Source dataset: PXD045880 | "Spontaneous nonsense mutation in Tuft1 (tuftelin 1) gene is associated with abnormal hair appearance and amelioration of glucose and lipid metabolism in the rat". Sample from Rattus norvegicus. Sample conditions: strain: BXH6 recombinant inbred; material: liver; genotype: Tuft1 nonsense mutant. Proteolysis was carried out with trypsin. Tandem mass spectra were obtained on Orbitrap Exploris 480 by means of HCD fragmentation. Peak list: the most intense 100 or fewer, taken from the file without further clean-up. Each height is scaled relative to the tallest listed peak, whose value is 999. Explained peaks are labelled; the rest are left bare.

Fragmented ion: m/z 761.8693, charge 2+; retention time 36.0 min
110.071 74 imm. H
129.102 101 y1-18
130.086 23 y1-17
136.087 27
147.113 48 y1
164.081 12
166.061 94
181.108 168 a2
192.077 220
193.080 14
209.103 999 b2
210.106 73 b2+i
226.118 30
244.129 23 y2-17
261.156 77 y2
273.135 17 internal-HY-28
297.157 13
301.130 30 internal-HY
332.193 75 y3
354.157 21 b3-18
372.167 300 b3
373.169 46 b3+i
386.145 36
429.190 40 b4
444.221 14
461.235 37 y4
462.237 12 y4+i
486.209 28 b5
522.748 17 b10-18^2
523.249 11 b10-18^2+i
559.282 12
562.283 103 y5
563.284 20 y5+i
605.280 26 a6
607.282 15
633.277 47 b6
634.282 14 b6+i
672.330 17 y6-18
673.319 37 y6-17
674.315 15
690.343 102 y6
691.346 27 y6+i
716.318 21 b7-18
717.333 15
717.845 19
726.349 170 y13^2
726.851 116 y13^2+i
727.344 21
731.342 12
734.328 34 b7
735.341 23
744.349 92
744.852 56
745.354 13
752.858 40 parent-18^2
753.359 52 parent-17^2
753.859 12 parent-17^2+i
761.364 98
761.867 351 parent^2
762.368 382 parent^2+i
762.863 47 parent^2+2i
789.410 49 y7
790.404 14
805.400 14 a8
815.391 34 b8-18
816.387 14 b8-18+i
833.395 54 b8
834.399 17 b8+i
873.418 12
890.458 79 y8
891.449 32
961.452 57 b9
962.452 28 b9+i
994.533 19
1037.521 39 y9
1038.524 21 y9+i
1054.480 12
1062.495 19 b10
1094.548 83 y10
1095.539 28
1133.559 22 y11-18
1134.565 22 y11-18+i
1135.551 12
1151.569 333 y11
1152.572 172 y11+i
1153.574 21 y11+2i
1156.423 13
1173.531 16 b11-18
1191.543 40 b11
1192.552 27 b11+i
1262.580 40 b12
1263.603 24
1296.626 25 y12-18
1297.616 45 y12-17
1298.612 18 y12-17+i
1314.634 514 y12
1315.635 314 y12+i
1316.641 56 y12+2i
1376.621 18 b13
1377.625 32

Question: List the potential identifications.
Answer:
  AHYGGFTVQTEANK (prob. 99%)

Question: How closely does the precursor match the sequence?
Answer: Since the calculated m/z is 761.8679, the error works out to +1.9 ppm.

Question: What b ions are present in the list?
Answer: b2, b3, b4, b5, b6, b7, b8, b9, b10, b11, b12 and b13.